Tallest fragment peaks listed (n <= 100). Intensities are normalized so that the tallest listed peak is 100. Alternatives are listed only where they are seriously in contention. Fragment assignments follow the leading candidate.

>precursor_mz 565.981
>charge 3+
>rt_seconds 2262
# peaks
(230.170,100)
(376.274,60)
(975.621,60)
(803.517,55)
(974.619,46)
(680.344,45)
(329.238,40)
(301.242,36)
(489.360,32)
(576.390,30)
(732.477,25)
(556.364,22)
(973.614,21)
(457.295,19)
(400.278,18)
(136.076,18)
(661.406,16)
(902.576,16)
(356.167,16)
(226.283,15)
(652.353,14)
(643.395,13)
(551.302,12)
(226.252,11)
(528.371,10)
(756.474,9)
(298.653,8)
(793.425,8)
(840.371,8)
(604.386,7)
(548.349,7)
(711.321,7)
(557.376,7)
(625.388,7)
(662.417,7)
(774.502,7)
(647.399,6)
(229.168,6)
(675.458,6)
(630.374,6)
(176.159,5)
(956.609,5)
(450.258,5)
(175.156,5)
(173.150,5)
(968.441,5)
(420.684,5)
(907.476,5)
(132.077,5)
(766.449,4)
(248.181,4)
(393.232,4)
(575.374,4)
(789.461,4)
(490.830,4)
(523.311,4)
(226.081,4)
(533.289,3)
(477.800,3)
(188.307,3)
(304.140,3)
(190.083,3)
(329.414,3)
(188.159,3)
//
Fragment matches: imm. Y = 136.076 | tag ion = 230.170 | y1 = 376.274 | b1 = 393.232 | b2 = 450.258 | y2 = 489.360 | a3 = 523.311 | b3-H2O = 533.289 | b3 = 551.302 | y3 = 604.386 | y4-H2O = 643.395 | y10++ = 652.353 | y4 = 661.406 | b4 = 680.344 | y5 = 789.461 | b5 = 793.425 | b6 = 907.476
Candidates:
#1 [TMT6plex]-YGTELNQGDLK[TMT6plex] [99%]
Elemental formula: C69[13C]8H124N16[15N]2O24 | Share of listed intensity explained: 37% | Bond coverage: 10 of 10 | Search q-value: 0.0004 | Precursor neutral mass: 1694.921 Da | Order taken from the database: none

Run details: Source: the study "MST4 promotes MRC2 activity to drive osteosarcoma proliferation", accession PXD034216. The sample was obtained from Homo sapiens. Enzyme: trypsin. Note that the data were acquired on Orbitrap Fusion with HCD fragmentation.